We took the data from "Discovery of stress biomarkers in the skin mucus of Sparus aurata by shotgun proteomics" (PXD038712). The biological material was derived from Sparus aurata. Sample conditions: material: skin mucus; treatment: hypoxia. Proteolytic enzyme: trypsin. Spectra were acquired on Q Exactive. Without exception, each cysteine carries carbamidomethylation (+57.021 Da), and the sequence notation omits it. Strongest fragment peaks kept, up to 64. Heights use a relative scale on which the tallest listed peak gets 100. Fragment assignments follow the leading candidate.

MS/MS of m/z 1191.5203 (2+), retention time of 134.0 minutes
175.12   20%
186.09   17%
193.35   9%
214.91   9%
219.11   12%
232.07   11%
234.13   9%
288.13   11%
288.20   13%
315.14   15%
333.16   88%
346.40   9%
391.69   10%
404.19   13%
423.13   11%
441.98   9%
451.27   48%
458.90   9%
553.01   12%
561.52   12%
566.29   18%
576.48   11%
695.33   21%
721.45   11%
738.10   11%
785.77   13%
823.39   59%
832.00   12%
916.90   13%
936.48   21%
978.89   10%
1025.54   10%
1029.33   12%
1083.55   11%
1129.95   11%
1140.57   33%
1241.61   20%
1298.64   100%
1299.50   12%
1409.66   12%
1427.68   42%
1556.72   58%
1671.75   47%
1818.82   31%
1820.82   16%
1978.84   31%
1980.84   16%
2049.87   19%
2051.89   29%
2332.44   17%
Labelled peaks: y1 175.12, b2 186.09, internal AF 219.11, internal AC 232.07, y2 288.20, b3-H2O 315.14, b3 333.16, b4 404.19, internal CFD 423.13, y3 451.27, y4 566.29, y5 695.33, y6 823.39, y7 936.48, y8 1083.55, y9 1140.57, y10 1241.61, y11 1298.64, b12 1299.50, y12-H2O 1409.66, y12 1427.68, y13 1556.72, y14 1671.75, y15 1818.82, y16 1978.84, y17 2049.87
Putative peptide: NAFACFDEEGTGFIQEDYLR - 0.99
Mods: only the fixed ones | Formula: C105H148N26O36S | Cleavages seen: 18 of 19 | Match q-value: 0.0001 | Taxon: Sparus aurata | Observed mass: 2381.026 Da